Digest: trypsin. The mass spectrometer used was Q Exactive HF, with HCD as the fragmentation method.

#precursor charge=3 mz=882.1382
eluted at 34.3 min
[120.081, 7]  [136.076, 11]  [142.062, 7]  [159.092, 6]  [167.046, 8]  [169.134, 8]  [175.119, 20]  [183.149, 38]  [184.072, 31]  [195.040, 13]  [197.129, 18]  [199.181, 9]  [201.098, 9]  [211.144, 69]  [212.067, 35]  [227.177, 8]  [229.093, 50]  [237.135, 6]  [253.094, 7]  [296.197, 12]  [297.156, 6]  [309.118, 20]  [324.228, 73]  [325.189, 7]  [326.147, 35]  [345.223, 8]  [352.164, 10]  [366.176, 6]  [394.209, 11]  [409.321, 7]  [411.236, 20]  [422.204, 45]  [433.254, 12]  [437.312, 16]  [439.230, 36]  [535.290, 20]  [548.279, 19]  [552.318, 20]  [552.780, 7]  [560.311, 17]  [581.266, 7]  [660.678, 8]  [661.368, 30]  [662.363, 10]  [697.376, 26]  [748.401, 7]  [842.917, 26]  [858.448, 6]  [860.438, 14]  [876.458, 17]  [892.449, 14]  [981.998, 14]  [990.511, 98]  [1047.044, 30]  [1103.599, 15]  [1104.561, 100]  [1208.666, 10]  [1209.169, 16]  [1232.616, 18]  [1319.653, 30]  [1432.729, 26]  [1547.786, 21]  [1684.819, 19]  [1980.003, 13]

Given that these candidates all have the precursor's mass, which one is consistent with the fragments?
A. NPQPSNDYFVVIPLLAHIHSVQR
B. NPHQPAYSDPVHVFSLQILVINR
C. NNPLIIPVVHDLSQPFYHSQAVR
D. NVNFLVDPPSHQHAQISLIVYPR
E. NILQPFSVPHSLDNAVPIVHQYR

Candidate C: NNPLIIPVVHDLSQPFYHSQAVR. How many b and y ions match? 1 for A, 1 for B, 22 for C, 3 for D and 1 for E.

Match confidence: very strong
Annotated peaks:
y1: 175.119
y3: 345.223
y5: 560.311
y6: 697.376
y7: 860.438
y9: 1104.561
y9^2: 552.780
y10: 1232.616
y11: 1319.653
y12: 1432.729
y14: 1684.819
y14^2: 842.917
y15^2: 892.449
y17: 1980.003
y17^2: 990.511
y18^2: 1047.044
y19^2: 1103.599
y21^2: 1208.666
b2: 229.093
b3: 326.147
b4: 439.230
b5: 552.318
y17-17^2: 981.998
b2-17: 212.067
b3-17: 309.118
b4-17: 422.204
b5-17: 535.290
a2: 201.098
a4: 411.236
precursor-17^3: 876.458
internal PV-28: 169.134
internal PL-28: 183.149
internal PV: 197.129
internal LI-28: 199.181
internal PL: 211.144
internal LI: 227.177
internal VH: 237.135
internal HD: 253.094
internal PVV: 296.197
internal PLI: 324.228
internal NPL: 325.189
internal VHD: 352.164
internal HDL: 366.176
internal PVVH: 433.254
internal PLII: 437.312
internal PVVHDL: 661.368
imm F: 120.081
imm Y: 136.076
y21^2+i: 1209.169